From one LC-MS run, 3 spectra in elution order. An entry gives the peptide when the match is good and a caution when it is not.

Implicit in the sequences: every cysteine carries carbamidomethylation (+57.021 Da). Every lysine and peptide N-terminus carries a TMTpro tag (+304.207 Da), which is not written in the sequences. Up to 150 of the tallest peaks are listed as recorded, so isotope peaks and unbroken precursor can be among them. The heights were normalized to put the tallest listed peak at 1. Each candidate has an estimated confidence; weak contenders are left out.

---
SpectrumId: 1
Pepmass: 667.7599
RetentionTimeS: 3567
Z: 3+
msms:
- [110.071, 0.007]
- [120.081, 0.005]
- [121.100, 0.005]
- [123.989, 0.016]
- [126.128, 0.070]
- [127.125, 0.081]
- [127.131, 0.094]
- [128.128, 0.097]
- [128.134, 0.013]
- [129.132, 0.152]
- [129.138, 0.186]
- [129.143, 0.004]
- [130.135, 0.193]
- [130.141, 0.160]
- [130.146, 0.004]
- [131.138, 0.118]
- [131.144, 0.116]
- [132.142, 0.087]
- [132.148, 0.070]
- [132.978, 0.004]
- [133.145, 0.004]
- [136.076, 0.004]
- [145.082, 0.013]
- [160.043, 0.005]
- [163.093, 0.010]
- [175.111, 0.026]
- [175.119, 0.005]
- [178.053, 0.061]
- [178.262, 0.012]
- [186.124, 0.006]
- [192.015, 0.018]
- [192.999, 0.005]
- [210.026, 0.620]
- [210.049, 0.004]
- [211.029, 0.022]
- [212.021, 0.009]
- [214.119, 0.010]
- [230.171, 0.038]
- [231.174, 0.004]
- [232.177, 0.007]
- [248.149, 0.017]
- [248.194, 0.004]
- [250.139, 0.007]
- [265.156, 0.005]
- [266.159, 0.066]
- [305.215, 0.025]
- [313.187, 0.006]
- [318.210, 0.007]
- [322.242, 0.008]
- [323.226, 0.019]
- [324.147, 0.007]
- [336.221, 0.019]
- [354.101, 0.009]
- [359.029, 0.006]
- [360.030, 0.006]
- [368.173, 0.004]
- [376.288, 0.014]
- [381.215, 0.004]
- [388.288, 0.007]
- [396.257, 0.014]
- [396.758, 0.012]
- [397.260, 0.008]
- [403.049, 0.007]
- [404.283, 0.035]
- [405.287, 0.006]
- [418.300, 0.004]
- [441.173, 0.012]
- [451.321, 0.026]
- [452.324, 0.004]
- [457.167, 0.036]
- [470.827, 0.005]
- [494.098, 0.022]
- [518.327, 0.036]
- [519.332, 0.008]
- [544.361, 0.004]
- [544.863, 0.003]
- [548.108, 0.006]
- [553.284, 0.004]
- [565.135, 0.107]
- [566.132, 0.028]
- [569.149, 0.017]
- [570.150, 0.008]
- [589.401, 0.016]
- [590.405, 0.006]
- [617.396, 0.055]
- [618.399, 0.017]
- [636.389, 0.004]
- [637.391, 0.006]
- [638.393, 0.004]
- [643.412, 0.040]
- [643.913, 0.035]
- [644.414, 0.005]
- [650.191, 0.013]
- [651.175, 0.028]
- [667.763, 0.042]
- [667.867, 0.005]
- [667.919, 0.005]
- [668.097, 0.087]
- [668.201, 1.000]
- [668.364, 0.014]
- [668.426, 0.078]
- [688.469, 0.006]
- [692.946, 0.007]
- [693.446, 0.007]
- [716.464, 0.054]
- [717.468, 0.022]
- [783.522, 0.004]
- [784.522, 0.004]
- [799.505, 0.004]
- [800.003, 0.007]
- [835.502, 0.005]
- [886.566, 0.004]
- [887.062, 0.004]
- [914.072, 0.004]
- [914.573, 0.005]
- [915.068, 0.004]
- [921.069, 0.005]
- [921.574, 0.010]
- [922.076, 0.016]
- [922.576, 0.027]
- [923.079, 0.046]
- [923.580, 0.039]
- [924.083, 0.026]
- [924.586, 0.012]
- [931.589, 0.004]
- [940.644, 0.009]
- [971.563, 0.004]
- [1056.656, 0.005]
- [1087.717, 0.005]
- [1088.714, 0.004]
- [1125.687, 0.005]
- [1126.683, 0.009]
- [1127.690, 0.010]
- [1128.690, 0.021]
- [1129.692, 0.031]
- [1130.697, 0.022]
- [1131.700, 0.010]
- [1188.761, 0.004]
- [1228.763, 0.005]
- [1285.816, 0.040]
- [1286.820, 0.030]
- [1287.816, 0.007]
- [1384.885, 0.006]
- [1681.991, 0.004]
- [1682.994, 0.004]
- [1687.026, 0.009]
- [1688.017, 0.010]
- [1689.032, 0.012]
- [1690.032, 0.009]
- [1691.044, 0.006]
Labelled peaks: 451.32 y(1)+, 940.64 y(3)+, 470.83 y(3)++, 1087.72 y(4)+, 544.36 y(4)++, 1188.76 y(5)+, 1285.82 y(6)+, 643.41 y(6)++, 1384.89 y(7)+, 692.95 y(7)++, 799.51 y(9)++, 404.28 b(1)+, 518.33 b(2)+, 617.40 b(3)+, 716.46 b(4)+, 914.57 b(6)+, 376.29 a(1)+, 589.40 a(3)+, 688.47 a(4)+, 886.57 a(6)+, 667.76 prec+++, 120.08 immonium F, 305.22 cleaved tag, 126.13 tag reporter, 127.13 tag reporter, 127.13 tag reporter, 128.13 tag reporter, 128.13 tag reporter, 129.13 tag reporter, 129.14 tag reporter, 129.14 tag reporter, 130.14 tag reporter, 130.14 tag reporter, 130.15 tag reporter, 131.14 tag reporter, 131.14 tag reporter, 132.14 tag reporter, 132.15 tag reporter, 133.15 tag reporter, 405.29 b(1)+ 13C, 452.32 y(1)+ 13C, 519.33 b(2)+ 13C, 544.86 y(4)++ 13C, 590.41 a(3)+ 13C, 618.40 b(3)+ 13C, 643.91 y(6)++ 13C, 644.41 y(6)++ 13C2, 668.10 prec+++ 13C, 668.43 prec+++ 13C2, 693.45 y(7)++ 13C, 717.47 b(4)+ 13C, 800.00 y(9)++ 13C, 1088.71 y(4)+ 13C, 1286.82 y(6)+ 13C, 1287.82 y(6)+ 13C2
Top hit: VNVVPTFGKK, 99%

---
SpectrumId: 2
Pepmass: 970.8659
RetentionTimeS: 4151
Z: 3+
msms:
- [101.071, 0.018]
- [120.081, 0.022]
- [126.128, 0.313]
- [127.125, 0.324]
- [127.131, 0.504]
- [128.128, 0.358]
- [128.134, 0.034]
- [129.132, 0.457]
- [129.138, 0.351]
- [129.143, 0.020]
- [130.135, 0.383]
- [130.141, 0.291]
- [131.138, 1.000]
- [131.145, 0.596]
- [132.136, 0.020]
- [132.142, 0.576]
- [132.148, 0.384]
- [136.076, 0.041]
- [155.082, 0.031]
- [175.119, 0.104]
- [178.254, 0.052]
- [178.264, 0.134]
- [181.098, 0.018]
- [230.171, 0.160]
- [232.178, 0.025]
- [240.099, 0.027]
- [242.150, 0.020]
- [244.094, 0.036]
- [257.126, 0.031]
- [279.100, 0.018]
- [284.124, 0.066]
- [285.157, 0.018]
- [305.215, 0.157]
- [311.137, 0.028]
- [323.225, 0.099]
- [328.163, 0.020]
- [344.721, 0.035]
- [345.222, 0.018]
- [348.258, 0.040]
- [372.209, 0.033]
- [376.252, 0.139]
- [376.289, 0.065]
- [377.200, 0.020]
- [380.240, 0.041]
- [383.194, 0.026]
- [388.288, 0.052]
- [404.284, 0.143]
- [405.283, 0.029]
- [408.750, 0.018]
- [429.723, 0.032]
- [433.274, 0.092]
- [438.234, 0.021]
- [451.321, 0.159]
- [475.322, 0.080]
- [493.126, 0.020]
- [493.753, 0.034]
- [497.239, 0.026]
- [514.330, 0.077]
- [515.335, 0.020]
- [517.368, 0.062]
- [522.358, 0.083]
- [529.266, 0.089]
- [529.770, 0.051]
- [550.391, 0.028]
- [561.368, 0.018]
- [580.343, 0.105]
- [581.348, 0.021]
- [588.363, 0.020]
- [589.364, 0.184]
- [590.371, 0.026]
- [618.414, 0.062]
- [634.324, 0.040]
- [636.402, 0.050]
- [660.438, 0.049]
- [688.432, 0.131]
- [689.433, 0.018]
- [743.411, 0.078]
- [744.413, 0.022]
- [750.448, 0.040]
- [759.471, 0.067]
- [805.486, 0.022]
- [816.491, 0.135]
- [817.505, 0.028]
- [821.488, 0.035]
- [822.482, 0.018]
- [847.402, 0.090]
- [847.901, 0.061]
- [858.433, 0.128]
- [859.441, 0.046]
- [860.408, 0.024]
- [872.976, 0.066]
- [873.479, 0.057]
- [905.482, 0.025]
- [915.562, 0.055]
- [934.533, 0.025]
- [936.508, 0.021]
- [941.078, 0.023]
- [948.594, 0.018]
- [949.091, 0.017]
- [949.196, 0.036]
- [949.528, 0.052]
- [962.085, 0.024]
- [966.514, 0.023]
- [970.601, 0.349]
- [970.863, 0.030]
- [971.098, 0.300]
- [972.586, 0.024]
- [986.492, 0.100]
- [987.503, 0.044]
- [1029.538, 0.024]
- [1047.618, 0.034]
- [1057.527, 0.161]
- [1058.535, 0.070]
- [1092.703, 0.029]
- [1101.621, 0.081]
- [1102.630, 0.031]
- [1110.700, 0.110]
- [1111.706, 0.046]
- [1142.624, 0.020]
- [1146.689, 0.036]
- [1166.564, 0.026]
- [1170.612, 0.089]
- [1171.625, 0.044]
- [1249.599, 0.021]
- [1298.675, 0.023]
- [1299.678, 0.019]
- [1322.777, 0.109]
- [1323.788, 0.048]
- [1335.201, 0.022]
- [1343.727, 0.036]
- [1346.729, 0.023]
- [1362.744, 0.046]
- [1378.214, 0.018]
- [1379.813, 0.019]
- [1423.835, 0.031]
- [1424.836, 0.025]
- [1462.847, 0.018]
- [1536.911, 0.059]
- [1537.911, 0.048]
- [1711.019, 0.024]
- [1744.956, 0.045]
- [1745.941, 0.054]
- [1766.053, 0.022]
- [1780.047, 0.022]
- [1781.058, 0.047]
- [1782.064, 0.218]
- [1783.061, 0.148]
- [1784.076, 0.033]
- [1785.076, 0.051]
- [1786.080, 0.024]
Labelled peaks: 175.12 y(1)+, 376.25 b(1)+, 475.32 b(2)+, 589.36 b(3)+, 688.43 b(4)+, 759.47 b(5)+, 816.49 b(6)+, 915.56 b(7)+, 972.59 b(8)+, 1101.62 b(9)+, 348.26 a(1)+, 561.37 a(3)+, 660.44 a(4)+, 305.22 cleaved tag, 126.13 tag reporter, 127.13 tag reporter, 127.13 tag reporter, 128.13 tag reporter, 128.13 tag reporter, 129.13 tag reporter, 129.14 tag reporter, 129.14 tag reporter, 130.14 tag reporter, 130.14 tag reporter, 131.14 tag reporter, 131.15 tag reporter, 132.14 tag reporter, 132.14 tag reporter, 132.15 tag reporter, 590.37 b(3)+ 13C, 689.43 b(4)+ 13C, 1102.63 b(9)+ 13C
Top hit: AVNVAGVGEP(ox)GEVTDVIEMKDR at M+1, 55%; alternatively AVNVAGVGEPGEVTDVIEM(ox)KDR at M+1, 35%

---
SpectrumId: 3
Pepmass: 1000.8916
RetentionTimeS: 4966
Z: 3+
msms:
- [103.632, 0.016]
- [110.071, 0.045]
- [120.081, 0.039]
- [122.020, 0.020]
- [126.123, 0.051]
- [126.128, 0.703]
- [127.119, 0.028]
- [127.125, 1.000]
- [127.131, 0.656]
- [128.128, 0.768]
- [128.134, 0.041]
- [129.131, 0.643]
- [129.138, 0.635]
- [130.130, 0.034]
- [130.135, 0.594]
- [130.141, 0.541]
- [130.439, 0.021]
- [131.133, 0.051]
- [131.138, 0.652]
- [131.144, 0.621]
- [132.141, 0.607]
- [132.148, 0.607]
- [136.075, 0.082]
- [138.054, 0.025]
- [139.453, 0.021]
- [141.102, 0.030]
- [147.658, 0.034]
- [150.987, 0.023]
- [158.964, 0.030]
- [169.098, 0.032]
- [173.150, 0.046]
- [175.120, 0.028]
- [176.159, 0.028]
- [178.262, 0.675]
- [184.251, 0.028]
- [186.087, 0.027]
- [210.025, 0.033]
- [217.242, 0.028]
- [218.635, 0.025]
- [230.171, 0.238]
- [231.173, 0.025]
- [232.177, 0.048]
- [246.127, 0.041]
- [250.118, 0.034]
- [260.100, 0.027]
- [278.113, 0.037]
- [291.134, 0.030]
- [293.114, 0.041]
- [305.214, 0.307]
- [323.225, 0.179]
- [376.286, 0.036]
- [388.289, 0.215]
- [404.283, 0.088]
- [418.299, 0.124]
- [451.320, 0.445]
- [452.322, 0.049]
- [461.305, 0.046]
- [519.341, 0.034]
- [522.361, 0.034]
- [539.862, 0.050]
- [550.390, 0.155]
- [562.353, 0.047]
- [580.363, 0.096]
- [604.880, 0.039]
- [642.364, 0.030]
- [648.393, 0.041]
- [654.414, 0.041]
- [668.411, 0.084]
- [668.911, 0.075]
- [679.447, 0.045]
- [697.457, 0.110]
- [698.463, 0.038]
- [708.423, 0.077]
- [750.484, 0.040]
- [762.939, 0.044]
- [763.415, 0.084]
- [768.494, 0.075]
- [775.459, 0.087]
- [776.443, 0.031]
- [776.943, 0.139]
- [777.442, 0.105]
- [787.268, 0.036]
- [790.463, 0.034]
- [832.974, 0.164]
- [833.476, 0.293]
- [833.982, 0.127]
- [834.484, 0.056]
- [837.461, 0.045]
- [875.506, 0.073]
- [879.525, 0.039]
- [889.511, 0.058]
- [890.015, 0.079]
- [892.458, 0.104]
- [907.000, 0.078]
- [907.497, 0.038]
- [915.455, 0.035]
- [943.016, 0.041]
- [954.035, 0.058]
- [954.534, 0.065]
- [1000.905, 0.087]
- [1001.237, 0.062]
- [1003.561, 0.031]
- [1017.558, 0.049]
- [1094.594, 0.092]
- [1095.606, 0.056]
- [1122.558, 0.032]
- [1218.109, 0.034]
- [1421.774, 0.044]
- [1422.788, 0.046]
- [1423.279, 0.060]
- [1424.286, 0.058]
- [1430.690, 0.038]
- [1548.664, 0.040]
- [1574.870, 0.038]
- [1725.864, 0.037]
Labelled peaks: 451.32 y(1)+, 580.36 y(2)+, 708.42 y(3)+, 837.46 y(4)+, 1094.59 y(7)+, 404.28 b(1)+, 539.86 b(4)++, 668.41 b(6)++, 775.46 b(8)++, 832.97 b(9)++, 889.51 b(10)++, 954.04 b(11)++, 562.35 y(2)-H2O+, 1017.56 b(13)-NH3++, 376.29 a(1)+, 305.21 cleaved tag, 126.12 tag reporter, 126.13 tag reporter, 127.12 tag reporter, 127.13 tag reporter, 127.13 tag reporter, 128.13 tag reporter, 128.13 tag reporter, 129.13 tag reporter, 129.14 tag reporter, 130.13 tag reporter, 130.14 tag reporter, 130.14 tag reporter, 131.13 tag reporter, 131.14 tag reporter, 131.14 tag reporter, 132.14 tag reporter, 132.15 tag reporter, 452.32 y(1)+ 13C, 668.91 b(6)++ 13C, 833.48 b(9)++ 13C, 833.98 b(9)++ 13C2, 834.48 b(9)++ 13C3, 890.02 b(10)++ 13C, 954.53 b(11)++ 13C, 1095.61 y(7)+ 13C
Top hit: VKLEQQ(deam)VDDLEGSLEQEK, 55%; alternatively VKLEQ(deam)QVDDLEGSLEQEK, 40%

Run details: Species sampled: Mus musculus. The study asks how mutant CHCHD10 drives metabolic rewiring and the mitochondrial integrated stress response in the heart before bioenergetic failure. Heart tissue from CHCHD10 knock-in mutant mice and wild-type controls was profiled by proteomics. Recorded for this sample: material: heart. The sample was digested using trypsin. Instrument = Orbitrap Fusion Lumos; fragmentation = HCD.